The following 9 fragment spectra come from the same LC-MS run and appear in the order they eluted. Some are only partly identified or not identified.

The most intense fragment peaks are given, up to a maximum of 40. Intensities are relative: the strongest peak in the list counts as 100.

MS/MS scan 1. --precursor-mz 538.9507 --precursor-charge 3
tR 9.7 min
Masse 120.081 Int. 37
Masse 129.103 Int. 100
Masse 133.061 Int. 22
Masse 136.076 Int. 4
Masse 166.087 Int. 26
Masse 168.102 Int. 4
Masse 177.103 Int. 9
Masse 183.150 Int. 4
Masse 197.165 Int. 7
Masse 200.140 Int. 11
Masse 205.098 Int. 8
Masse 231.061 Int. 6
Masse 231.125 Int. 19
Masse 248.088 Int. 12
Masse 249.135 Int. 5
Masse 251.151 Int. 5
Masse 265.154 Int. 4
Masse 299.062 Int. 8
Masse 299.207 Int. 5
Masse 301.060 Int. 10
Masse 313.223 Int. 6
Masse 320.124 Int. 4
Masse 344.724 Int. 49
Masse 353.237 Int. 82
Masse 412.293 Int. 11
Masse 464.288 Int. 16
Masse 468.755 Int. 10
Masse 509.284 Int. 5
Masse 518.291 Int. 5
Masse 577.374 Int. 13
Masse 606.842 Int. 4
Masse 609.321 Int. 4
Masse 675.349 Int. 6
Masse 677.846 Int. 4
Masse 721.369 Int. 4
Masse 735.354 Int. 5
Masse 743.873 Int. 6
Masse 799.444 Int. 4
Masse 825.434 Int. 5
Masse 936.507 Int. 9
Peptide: KHLREANSKVGFDN
Estimated probability: 90%
Molecular formula: C69H111N23O22
Monoisotopic mass: 1613.8274 Da
Fragment assignments: 120.081 -> immonium F | 133.061 -> y1 | 231.061 -> y2-NH3 | 248.088 -> y2 | 249.135 -> b2-NH3 | 320.124 -> int(GFD) | 468.755 -> b8++ | 675.349 -> y12++ | 735.354 -> y13-NH3++ | 743.873 -> y13++ | 936.507 -> b8

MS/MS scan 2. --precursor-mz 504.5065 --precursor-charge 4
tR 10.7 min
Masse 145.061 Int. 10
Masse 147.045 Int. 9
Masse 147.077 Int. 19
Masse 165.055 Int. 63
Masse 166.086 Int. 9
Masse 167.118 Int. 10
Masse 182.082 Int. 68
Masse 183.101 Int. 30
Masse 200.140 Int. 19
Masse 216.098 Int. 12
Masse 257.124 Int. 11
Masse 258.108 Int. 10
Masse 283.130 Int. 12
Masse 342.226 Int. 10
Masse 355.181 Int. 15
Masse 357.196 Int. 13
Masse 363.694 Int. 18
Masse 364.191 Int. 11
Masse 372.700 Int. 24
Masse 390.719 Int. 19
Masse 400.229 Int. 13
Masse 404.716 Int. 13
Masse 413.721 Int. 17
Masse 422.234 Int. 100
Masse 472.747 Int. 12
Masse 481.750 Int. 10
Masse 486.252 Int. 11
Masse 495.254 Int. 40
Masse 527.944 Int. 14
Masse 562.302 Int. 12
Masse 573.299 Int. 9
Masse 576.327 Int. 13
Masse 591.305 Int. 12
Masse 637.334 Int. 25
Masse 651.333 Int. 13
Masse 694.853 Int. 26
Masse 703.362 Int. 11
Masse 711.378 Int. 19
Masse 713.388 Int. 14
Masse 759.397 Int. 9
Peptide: SGVRPVDRYKDDKTNTY isolated at M+1
Estimated probability: 90%
Molecular formula: C86H136N26O30
Monoisotopic mass: 2012.9916 Da
Fragment assignments: 145.061 -> b2 | 182.082 -> y1 | 283.130 -> y2 | 400.229 -> b4 | 637.334 -> b11++ | 694.853 -> b12++ | 711.378 -> b7

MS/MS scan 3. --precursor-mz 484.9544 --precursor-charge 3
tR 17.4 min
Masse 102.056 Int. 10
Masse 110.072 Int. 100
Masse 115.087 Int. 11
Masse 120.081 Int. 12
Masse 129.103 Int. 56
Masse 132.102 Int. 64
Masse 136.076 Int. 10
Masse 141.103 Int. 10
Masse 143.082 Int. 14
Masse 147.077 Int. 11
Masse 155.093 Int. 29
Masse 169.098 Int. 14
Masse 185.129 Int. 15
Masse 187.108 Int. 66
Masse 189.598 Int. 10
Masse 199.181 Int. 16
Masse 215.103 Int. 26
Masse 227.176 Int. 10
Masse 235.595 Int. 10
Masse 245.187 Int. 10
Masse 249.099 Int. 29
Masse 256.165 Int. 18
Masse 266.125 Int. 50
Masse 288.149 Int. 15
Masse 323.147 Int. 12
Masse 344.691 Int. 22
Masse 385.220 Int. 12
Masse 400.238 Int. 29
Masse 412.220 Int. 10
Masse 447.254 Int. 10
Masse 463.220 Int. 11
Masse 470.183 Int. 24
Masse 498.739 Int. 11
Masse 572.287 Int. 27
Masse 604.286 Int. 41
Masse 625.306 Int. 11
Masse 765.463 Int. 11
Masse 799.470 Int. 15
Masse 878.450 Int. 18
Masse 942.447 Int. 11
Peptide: DVILAAAPADKKIQ
Estimated probability: 50%
Competing matches: anything else, 50%
Fragment assignments: 147.077 -> y1 | 187.108 -> a2 | 215.103 -> b2 | 400.238 -> y7++ | 799.470 -> y7

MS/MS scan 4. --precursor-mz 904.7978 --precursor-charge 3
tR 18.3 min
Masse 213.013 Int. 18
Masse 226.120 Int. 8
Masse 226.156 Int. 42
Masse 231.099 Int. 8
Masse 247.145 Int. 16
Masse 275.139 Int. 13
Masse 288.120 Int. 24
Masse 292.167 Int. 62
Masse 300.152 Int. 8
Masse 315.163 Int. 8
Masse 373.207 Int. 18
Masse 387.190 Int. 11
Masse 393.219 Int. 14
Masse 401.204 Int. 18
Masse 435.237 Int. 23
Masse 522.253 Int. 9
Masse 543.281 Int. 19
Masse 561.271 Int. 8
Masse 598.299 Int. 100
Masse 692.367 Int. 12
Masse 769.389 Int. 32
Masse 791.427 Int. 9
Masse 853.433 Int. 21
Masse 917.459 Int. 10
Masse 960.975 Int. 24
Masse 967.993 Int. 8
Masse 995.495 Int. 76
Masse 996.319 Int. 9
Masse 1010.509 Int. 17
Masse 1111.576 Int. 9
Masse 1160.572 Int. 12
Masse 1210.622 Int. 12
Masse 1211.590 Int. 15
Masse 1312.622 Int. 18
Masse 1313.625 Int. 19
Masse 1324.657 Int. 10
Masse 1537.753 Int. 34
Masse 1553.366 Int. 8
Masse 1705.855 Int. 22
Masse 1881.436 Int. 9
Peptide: YKTEGIVSGAPAPKTTDGPKDYPRY isolated at M+1
Estimated probability: 99%
Molecular formula: C122H187N31O39
Monoisotopic mass: 2710.3602 Da
Fragment assignments: 226.120 -> int(GAP) | 226.156 -> int(PK) | 231.099 -> int(TE) | 275.139 -> b2-NH3 | 288.120 -> int(TEG) | 292.167 -> b2 | 393.219 -> b3 | 401.204 -> int(TEGI) | 435.237 -> y3 | 522.253 -> b4 | 543.281 -> b11-H2O++ | 561.271 -> b5-H2O | 598.299 -> y4 | 692.367 -> b6 | 769.389 -> y13++ | 791.427 -> b7 | 853.433 -> y15++ | 917.459 -> y17++ | 960.975 -> y18++ | 995.495 -> y8 | 1010.509 -> y19++ | 1210.622 -> y23++ | 1211.590 -> y10 | 1312.622 -> y11 | 1313.625 -> y11 isotope | 1537.753 -> y13 | 1705.855 -> y15

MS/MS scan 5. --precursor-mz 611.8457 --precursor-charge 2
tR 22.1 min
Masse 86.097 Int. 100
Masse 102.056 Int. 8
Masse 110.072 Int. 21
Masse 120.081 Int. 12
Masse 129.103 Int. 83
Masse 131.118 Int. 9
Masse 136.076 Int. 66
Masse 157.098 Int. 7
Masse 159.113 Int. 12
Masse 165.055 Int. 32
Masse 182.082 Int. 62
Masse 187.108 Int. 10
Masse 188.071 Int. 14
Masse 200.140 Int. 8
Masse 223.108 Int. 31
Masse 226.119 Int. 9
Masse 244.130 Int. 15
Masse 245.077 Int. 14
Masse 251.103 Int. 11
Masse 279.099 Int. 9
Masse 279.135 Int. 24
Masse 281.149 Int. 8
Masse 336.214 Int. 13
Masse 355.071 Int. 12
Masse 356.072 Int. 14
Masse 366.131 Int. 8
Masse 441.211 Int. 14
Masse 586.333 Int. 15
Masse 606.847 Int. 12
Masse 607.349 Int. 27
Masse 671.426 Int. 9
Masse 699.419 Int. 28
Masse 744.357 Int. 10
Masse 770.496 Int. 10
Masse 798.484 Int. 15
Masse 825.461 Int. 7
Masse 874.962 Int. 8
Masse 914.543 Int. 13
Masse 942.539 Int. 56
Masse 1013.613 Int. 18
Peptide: TTRNLIVSGVY
Estimated probability: 99%
Molecular formula: C54H91N15O17
Monoisotopic mass: 1221.6717 Da
Fragment assignments: 86.097 -> immonium L/I | 129.103 -> int(GV-CO) | 136.076 -> immonium Y | 157.098 -> int(GV) | 159.113 -> int(VS-CO) | 182.082 -> y1 | 187.108 -> int(VS) | 226.119 -> int(VSG-H2O) | 244.130 -> int(VSG) | 281.149 -> y2 | 586.333 -> b5 | 671.426 -> a6 | 699.419 -> b6 | 798.484 -> b7 | 914.543 -> a9 | 942.539 -> b9

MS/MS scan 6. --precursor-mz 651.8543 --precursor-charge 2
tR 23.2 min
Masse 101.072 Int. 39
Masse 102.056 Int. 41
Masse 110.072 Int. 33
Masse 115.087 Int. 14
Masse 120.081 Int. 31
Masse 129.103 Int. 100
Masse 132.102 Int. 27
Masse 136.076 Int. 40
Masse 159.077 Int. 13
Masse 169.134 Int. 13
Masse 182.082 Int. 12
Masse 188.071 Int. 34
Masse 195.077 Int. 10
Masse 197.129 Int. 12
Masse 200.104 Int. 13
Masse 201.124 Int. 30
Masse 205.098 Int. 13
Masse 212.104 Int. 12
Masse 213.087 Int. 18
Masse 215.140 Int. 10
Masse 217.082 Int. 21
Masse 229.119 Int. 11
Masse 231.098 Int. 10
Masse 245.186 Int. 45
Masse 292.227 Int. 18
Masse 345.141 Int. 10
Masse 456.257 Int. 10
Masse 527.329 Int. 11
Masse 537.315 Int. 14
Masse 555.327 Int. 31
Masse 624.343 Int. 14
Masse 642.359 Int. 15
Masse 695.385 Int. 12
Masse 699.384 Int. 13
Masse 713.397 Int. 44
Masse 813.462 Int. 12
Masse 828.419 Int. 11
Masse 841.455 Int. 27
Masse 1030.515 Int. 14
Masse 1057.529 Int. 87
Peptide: EGRLVSAQTDLL isolated at M+1
Estimated probability: 90%
Molecular formula: C55H96N16O20
Monoisotopic mass: 1300.6987 Da
Fragment assignments: 101.072 -> immonium Q | 102.056 -> a1 | 132.102 -> y1 | 159.077 -> a2 | 200.104 -> int(AQ) | 201.124 -> int(DL-CO) | 217.082 -> int(TD) | 229.119 -> int(DL) | 245.186 -> y2 | 345.141 -> int(QTD) | 456.257 -> b4 | 527.329 -> a5 | 537.315 -> b5-H2O | 555.327 -> b5 | 624.343 -> b6-H2O | 642.359 -> b6 | 695.385 -> b7-H2O | 713.397 -> b7 | 813.462 -> a8 | 841.455 -> b8 | 1057.529 -> b10

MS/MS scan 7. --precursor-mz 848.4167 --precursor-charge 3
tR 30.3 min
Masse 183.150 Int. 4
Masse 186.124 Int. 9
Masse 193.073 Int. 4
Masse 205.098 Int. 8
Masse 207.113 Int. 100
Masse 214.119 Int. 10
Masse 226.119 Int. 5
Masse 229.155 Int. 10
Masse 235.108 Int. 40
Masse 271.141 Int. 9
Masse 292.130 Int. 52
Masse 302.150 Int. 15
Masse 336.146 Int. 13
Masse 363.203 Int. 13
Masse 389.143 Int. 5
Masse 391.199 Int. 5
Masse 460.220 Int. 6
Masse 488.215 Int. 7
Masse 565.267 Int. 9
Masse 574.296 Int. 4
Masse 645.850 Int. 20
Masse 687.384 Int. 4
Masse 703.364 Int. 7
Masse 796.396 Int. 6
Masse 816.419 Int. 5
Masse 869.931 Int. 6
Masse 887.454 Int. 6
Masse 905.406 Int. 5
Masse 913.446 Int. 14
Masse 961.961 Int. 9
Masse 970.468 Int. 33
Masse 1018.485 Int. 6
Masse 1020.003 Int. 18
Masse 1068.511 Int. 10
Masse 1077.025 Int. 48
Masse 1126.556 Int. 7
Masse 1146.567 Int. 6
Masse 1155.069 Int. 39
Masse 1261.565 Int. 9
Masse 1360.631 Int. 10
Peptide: SFGVNVNSFGEDRGVGRISPSNTF
Estimated probability: 90%
Molecular formula: C110H167N33O37
Monoisotopic mass: 2542.2201 Da
Fragment assignments: 186.124 -> int(VN-CO) | 205.098 -> int(FG) | 207.113 -> a2 | 214.119 -> int(VN) | 235.108 -> b2 | 271.141 -> int(GVN) | 292.130 -> b3 | 363.203 -> a4 | 391.199 -> b4 | 488.215 -> b5-NH3 | 565.267 -> y5 | 645.850 -> y12++ | 703.364 -> y13++ | 796.396 -> y15++ | 869.931 -> y16++ | 913.446 -> y17++ | 961.961 -> y18-NH3++ | 970.468 -> y18++ | 1020.003 -> y19++ | 1068.511 -> y20-NH3++ | 1077.025 -> y20++ | 1126.556 -> y21++ | 1155.069 -> y22++

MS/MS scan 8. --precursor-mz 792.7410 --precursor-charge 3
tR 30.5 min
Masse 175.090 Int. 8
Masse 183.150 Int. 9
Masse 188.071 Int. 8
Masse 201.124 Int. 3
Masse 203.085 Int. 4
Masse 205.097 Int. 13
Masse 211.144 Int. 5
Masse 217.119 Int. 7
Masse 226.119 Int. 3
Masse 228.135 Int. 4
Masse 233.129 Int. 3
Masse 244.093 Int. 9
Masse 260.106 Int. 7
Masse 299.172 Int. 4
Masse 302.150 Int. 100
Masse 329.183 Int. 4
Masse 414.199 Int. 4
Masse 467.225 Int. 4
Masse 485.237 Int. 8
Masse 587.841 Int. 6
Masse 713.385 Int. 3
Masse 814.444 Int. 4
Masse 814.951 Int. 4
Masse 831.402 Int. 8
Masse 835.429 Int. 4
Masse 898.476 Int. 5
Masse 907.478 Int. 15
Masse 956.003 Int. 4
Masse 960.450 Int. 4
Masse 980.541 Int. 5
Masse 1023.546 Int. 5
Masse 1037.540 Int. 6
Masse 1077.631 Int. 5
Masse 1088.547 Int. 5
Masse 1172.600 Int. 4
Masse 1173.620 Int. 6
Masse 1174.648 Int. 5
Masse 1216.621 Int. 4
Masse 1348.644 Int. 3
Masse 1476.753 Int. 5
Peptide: ADGLGAIKKEPSRIDFDPYPW isolated at M+1
Estimated probability: 90%
Molecular formula: C110H163N27O32
Monoisotopic mass: 2374.1957 Da
Fragment assignments: 205.097 -> y1 | 228.135 -> int(GLG) | 244.093 -> b3 | 299.172 -> int(GLGA) | 302.150 -> y2 | 414.199 -> b5 | 467.225 -> b6-H2O | 485.237 -> b6 | 898.476 -> b17-H2O++ | 907.478 -> b17++ | 956.003 -> b18++ | 1037.540 -> b19++

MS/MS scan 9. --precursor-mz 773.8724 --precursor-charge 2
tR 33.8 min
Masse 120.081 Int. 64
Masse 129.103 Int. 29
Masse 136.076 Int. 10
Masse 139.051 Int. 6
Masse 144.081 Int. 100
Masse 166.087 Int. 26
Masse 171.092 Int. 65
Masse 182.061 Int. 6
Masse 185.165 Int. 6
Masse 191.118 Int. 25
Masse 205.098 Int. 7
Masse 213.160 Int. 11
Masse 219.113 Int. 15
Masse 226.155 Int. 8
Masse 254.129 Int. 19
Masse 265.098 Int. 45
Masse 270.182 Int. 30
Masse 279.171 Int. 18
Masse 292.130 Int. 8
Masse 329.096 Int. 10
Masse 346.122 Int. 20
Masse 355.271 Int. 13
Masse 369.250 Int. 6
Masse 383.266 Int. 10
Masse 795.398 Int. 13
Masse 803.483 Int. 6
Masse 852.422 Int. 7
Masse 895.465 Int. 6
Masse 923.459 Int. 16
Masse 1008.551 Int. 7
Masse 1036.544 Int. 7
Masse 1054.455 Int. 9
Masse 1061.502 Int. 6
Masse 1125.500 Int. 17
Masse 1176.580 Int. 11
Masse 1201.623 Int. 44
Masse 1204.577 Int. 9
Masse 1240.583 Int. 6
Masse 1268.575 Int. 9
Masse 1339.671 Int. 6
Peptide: (+27.99)-WMPLRPESDGALF
Estimated probability: 40%
Competing matches: anything else, 60%
Fragment assignments: 120.081 -> immonium F | 166.087 -> y1 | 279.171 -> y2 | 346.122 -> b2 | 1201.623 -> y11 | 1240.583 -> a11 | 1268.575 -> b11

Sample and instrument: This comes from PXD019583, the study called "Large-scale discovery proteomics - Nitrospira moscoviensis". The sample under study is from Nitrospira moscoviensis. Recorded for this sample: strain: M-1; genome: NZ_CP011801.1; material: cells; medium: NOB mineral salts medium with nitrite; setting: membrane bioreactor, steady state; extract: membrane protein fraction (DDM solubilised). The peptides come from proteins digested with chymotrypsin. Run on Q Exactive.